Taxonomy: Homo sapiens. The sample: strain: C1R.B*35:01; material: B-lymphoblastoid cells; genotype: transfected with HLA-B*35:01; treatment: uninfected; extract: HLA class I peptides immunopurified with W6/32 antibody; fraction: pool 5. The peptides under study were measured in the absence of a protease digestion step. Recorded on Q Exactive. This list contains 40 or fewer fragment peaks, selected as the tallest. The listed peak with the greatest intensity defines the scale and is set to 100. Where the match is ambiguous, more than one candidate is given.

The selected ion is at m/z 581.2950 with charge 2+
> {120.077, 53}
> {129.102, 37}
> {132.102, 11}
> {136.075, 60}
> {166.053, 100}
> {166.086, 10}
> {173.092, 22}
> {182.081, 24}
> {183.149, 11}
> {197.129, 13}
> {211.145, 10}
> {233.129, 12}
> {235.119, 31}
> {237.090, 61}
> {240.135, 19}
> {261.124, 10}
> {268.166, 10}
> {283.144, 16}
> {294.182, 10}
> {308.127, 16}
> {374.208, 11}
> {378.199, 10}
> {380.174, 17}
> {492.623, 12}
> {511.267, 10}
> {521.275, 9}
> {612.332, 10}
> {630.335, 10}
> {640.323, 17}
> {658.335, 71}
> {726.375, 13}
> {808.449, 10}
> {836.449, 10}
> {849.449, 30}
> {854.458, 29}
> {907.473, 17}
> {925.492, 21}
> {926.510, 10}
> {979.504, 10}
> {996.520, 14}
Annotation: 166.05 y1, 237.09 y2, 308.13 y3, 235.12 b2, 511.27 b4, 658.34 b5, 378.20 b6++, 854.46 b7, 925.49 b8, 173.09 y2-CH4SO, 380.17 b3-H2O, 640.32 b5-H2O, 836.45 b7-H2O, 630.34 a5, 197.13 int(PV), 233.13 int(PY-CO), 261.12 int(PY), 268.17 int(PVA), 374.21 int(PYL), 521.28 int(PYLF), 136.08 immonium Y
Assignment: HPYLFPVAAM(ox)
P(correct): 99%
Next best: -
Modifications: oxidation on M10 | Molecular formula: C56H80N12O13S | Theoretical neutral mass: 1160.5689 Da | Cleavages seen: 7 of 9 | Neutral mass: 1160.575 Da